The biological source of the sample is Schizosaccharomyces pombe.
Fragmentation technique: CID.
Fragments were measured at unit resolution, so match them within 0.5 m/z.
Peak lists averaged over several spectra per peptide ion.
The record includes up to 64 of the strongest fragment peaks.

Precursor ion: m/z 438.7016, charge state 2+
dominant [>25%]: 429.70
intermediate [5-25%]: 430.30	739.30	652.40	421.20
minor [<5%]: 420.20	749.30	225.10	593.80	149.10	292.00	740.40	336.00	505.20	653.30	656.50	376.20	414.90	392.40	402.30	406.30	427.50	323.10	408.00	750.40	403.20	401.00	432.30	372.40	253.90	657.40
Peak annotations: {"376.20": "y3", "505.20": "y4", "652.40": "y5", "739.30": "y6", "225.10": "b2", "429.70": "parent-H2O^2", "653.30": "y5+i", "740.40": "y6+i"}
Ranking:
#1 HSFENSR, probability 95%
Protein match: Vacuolar protein sorting/targeting protein 10 (vps10, O42930)
Species: Schizosaccharomyces pombe
Order not fixed by the main ion series: N5-R7